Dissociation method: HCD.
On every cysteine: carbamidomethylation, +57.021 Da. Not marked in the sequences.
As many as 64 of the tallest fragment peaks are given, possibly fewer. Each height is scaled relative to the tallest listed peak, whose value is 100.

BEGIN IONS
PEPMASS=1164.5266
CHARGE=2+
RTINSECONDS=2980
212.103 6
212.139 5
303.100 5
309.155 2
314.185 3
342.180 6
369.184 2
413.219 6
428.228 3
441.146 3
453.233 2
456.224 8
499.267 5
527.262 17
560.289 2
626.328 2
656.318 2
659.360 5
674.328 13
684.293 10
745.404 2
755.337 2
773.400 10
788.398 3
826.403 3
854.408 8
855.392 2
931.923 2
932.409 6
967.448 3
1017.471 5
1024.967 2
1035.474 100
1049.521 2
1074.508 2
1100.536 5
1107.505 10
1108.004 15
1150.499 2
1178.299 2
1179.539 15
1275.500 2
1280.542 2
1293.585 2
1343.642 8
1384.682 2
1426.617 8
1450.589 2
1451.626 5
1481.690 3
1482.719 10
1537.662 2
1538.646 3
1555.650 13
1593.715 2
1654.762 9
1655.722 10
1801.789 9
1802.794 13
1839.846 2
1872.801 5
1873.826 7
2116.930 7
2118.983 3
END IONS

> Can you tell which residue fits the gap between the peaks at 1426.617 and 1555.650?
The step is 129.033; glutamate (E) has residue mass 129.043 and matches it.

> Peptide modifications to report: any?
None.

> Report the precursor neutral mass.
From (m/z − 1.00728) × 2 we get 2327.039 Da.

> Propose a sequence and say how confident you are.
1) GGPPFAFVEFEDPRDAEDAVY (confidence 0.99)

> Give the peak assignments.
y9 (1035.474) | b6 (527.262) | y19(2+) 13C (1108.004) | y15 13C (1802.794) | y13 (1555.650) | b7 (674.328) | internal PRDAED (684.293) | y19(2+) (1107.505) | b8 (773.400) | y15 (1801.789) | b5 (456.224) | y12 (1426.617) | y18 (2116.930) | b3 (212.103) | internal PPFA (413.219) | internal PPF (342.180) | a6 (499.267) | y16 (1872.801) | y9-H2O (1017.471) | a5 (428.228) | y13-NH3 (1538.646) | internal PPFAF (560.289) | b4 (309.155) | y10 (1150.499) | b7-H2O (656.318) | b10 (1049.521) | a8 (745.404) | b12 (1293.585) | y13-H2O (1537.662)

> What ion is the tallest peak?
The ion at m/z 1035.474 is y9, corresponding to the last 9 residues (PRDAEDAVY), charge 1+.

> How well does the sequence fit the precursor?
Theoretical m/z 1164.5264; mass error +0.2 ppm.